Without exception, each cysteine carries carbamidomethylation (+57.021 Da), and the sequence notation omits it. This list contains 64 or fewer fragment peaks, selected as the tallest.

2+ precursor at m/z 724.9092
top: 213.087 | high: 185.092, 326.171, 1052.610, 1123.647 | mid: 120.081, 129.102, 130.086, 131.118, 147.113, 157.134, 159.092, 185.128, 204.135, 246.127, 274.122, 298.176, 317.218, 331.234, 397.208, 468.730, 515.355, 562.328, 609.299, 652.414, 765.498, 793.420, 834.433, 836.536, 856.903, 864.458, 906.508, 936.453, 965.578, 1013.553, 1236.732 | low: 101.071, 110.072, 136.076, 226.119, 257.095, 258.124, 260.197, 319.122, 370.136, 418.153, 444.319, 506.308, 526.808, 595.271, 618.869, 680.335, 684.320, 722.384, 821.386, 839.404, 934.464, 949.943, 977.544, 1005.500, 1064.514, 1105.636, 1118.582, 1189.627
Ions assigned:
147.113 → y1 +K
260.197 → y2 +L
331.234 → y3 +A
444.319 → y4 +L
515.355 → y5 +A
652.414 → y6 +H
765.498 → y7 +I
836.536 → y8 +A
965.578 → y9 +E
1052.610 → y10 +S
526.808 → y10^2
1123.647 → y11 +A
562.328 → y11^2
1236.732 → y12 +L
618.869 → y12^2
213.087 → b2 +(+26.02)-DA
326.171 → b3 +L
397.208 → b4 +A
684.320 → b7 +SEA
934.464 → b9 +IH
1005.500 → b10 +A
1118.582 → b11 +L
1189.627 → b12 +A
129.102 → y1-H2O
130.086 → y1-NH3
1105.636 → y11-H2O
595.271 → b6-H2O
185.092 → a2
298.176 → a3
157.134 → int AL-CO
185.128 → int AL
110.072 → imm. H
Plausible peptides:
- (+26.02)-DALASEAIHALALK	favoured
Observed mass: 1447.804 Da

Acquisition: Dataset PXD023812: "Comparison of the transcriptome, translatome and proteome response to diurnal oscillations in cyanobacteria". Source species: Synechocystis sp. PCC 6803 substr. GT-I. Sample details: strain: PCC 6803 substrain GT-I; material: cells; medium: BG-11; setting: turbidostat photobioreactor, artificial day-night light regime, 7% CO2. Protease: trypsin. The measurements used Q Exactive HF as the mass spectrometer and HCD for fragmentation.